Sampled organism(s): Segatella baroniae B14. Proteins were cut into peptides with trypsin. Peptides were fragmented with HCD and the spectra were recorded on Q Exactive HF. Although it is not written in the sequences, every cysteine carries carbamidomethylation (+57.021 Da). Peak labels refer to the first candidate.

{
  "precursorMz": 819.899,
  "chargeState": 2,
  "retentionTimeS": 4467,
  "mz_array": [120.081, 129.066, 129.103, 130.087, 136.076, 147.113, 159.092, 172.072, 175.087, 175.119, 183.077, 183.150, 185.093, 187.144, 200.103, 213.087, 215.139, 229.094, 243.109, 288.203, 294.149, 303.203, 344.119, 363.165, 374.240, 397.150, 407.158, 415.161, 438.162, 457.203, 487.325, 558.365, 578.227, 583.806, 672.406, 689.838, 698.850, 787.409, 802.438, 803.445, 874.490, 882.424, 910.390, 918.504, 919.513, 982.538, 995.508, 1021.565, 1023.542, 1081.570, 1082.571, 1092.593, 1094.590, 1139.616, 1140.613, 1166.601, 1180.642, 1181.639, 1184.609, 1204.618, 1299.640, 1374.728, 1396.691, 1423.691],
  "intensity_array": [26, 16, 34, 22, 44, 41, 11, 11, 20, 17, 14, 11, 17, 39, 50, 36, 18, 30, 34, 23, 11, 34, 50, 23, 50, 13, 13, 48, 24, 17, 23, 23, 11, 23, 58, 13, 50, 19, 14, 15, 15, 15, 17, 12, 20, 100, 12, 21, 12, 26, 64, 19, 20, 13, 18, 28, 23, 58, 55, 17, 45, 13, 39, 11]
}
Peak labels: 147.113 y1 | 303.203 y3 | 374.240 y4 | 487.325 y5 | 558.365 y6 | 672.406 y7 | 982.538 y9 | 1184.609 y10 | 1299.640 y11 | 1396.691 y12 | 698.850 y12^2+ | 129.066 b2 | 243.109 b3 | 129.103 y1-18 | 130.087 y1-17 | 689.838 y12-18^2+ | 438.162 b5-17 | 172.072 internal GN | 185.093 internal PD-28 | 213.087 internal PD | 415.161 internal PDW[Oxidation] | 578.227 internal PDW[Oxidation]Y | 120.081 F immonium | 136.076 Y immonium | 159.092 W immonium
First choice: AGNPDW[Oxidation]YFNALAGVK - fairly high, 90%
Formula: C76H107N19O22
Calculated monoisotopic mass: 1637.7838 Da
Cleavages seen: 11 of 14
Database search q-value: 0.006
Source protein: Major outer membrane protein OmpA (PBR_1963, D8DWD3)
Species: Segatella baroniae
Order not fixed by the main ion series: A1-G2, Y7-F8, G13-V14